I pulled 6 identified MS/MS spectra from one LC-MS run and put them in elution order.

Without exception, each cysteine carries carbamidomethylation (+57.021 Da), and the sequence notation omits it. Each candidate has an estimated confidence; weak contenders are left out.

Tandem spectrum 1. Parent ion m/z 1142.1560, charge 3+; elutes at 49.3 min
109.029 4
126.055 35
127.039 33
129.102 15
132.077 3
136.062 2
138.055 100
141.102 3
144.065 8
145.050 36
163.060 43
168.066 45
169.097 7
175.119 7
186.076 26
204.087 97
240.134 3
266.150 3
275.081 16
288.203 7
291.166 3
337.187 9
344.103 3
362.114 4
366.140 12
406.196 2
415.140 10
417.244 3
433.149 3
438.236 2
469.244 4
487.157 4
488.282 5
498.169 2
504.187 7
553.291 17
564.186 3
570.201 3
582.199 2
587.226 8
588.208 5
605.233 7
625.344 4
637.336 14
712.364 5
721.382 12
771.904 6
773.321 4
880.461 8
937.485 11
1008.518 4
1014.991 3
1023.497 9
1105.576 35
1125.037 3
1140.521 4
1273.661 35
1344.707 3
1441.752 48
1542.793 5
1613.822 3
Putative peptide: N[Glycan:HexNAc2Hex6]CSAATPAPAPAGPASHAELR (confidence 90%)
Marked peaks:
- 138.055: HexNAc fragment
- 141.102: int(PA-28)
- 144.065: HexNAc fragment
- 168.066: HexNAc-2H2O
- 169.097: int(PA)
- 175.119: y1
- 186.076: HexNAc-H2O
- 204.087: HexNAc
- 240.134: int(APA)
- 266.150: int(PAP)
- 275.081: b2
- 288.203: y2
- 337.187: int(PAPA)
- 344.103: b3-18
- 362.114: b3
- 366.140: HexHexNAc
- 415.140: b4-18
- 417.244: y3
- 433.149: b4
- 469.244: y9(2+)
- 487.157: b5-17
- 488.282: y4
- 504.187: b5
- 553.291: y11(2+)
- 587.226: b6-18
- 588.208: b6-17
- 605.233: b6
- 625.344: y5
- 637.336: y13(2+)
- 712.364: y6
- 721.382: y15(2+)
- 771.904: y16(2+)
- 773.321: b8
- 880.461: y8
- 937.485: y9
- 1008.518: y10
- 1023.497: Y0(2+)
- 1105.576: y11
- 1125.037: Y1(2+)
- 1273.661: y13
- 1344.707: y14
- 1441.752: y15
- 1542.793: y16
- 1613.822: y17

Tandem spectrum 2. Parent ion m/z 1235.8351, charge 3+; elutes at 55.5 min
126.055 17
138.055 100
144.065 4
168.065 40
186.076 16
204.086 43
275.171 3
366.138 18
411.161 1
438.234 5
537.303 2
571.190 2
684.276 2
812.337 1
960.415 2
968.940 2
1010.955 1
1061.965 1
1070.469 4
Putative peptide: DGTHCLQCNNSLVYGAK plus an N-glycan near 1769 Da; its composition is open (confidence 90%)
Marked peaks:
- 138.055: HexNAc fragment
- 144.065: HexNAc fragment
- 168.065: HexNAc-2H2O
- 186.076: HexNAc-H2O
- 204.086: HexNAc
- 275.171: y3
- 366.138: HexHexNAc
- 411.161: b4
- 438.234: y4
- 537.303: y5
- 571.190: b5
- 684.276: b6
- 812.337: b7
- 968.940: Y0(2+)
- 1070.469: Y1(2+)

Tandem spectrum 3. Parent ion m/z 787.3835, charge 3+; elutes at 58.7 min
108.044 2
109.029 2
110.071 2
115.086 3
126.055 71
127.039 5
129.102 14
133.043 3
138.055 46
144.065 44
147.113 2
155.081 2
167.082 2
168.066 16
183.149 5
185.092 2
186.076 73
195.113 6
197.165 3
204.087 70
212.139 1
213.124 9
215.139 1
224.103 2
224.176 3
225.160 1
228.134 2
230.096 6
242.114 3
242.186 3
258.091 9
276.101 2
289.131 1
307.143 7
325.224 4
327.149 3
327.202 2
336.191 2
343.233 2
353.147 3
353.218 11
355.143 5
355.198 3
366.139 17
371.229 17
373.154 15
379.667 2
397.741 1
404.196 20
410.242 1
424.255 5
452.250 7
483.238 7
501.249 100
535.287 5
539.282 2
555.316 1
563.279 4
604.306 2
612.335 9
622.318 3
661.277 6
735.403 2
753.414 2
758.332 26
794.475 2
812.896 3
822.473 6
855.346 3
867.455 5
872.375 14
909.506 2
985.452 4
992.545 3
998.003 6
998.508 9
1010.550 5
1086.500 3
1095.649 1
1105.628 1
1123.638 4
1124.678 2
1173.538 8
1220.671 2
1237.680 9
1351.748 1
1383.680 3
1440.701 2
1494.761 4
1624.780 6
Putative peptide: KLEPSGPISTINPCPPCK + O-linked sugar of composition HexNAc1Hex1 (+365.132 Da) (site open) (confidence 90%)
Marked peaks:
- 129.102: y1-18
- 133.043: imm(C(cam))
- 138.055: HexNAc fragment
- 144.065: HexNAc fragment
- 147.113: y1
- 155.081: int(GP)
- 167.082: int(PS-18)
- 168.066: HexNAc-2H2O
- 185.092: int(PS)
- 186.076: HexNAc-H2O
- 195.113: int(PP)
- 204.087: HexNAc
- 215.139: int(TI)
- 224.103: int(PSG-18)
- 224.176: b2-18
- 225.160: b2-17
- 228.134: int(IN)
- 230.096: int(PC-28)
- 242.114: int(PSG)
- 242.186: b2
- 258.091: int(PC)
- 289.131: y2-18
- 307.143: y2
- 343.233: a3
- 353.218: b3-18
- 355.143: int(PCP)
- 355.198: b7(2+)
- 366.139: HexHexNAc
- 371.229: b3
- 379.667: y6(2+)
- 404.196: y3
- 452.250: int(PSGPI)
- 483.238: y4-18
- 501.249: y4
- 539.282: int(PSGPIS)
- 555.316: b5
- 612.335: b6
- 661.277: y5
- 758.332: y6
- 794.475: a8
- 812.896: y15(2+)
- 822.473: b8
- 855.346: y7-17
- 872.375: y7
- 909.506: b9
- 985.452: y8
- 992.545: b10-18
- 998.003: Y0(2+)
- 998.508: Y0(2+)+i
- 1010.550: b10
- 1086.500: y9
- 1105.628: b11-18
- 1123.638: b11
- 1173.538: y10
- 1237.680: b12
- 1383.680: y12
- 1440.701: y13
- 1494.761: b14
- 1624.780: y15

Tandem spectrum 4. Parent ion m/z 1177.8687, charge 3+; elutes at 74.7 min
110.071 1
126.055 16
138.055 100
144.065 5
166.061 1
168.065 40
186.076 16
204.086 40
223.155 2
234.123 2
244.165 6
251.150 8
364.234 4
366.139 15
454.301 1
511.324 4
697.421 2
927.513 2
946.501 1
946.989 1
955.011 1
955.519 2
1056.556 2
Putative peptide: LHINYNN[Glycan:HexNAc4Hex5]LTESVGPLPK (confidence 90%)
Marked peaks:
- 110.071: imm(H)
- 138.055: HexNAc fragment
- 144.065: HexNAc fragment
- 168.065: HexNAc-2H2O
- 186.076: HexNAc-H2O
- 204.086: HexNAc
- 223.155: a2
- 244.165: y2
- 251.150: b2
- 364.234: b3
- 366.139: HexHexNAc
- 454.301: y4
- 511.324: y5
- 697.421: y7
- 927.513: y9
- 955.011: Y0(2+)
- 955.519: Y0(2+)+i
- 1056.556: Y1(2+)

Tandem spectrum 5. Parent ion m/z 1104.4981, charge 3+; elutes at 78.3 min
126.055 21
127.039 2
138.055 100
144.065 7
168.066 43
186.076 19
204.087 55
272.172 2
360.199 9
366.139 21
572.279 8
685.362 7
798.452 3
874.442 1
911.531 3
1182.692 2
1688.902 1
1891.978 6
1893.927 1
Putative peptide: YTGN[Glycan:HexNAc4Hex5]ASALLILPDQGR (confidence 90%)
Marked peaks:
- 138.055: HexNAc fragment
- 144.065: HexNAc fragment
- 168.066: HexNAc-2H2O
- 186.076: HexNAc-H2O
- 204.087: HexNAc
- 360.199: y3
- 366.139: HexHexNAc
- 572.279: y5
- 685.362: y6
- 798.452: y7
- 911.531: y8
- 1182.692: y11
- 1688.902: Y0
- 1891.978: Y1

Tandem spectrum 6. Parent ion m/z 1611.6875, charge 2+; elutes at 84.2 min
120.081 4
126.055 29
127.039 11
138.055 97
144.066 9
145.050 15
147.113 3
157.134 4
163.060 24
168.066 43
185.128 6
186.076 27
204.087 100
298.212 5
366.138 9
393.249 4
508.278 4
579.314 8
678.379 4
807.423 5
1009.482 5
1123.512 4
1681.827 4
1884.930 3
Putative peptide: ALLFN[Glycan:HexNAc2Hex7]NSDEVADFVK (confidence 90%)
Marked peaks:
- 120.081: imm(F)
- 138.055: HexNAc fragment
- 144.066: HexNAc fragment
- 147.113: y1
- 157.134: a2
- 168.066: HexNAc-2H2O
- 185.128: b2
- 186.076: HexNAc-H2O
- 204.087: HexNAc
- 298.212: b3
- 366.138: HexHexNAc
- 393.249: y3
- 508.278: y4
- 579.314: y5
- 678.379: y6
- 807.423: y7
- 1009.482: y9
- 1681.827: Y0
- 1884.930: Y1

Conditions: The sample was sourced from Mus musculus. Recorded for this sample: material: testis. The digest was prepared with trypsin. MS used: LTQ Orbitrap Velos.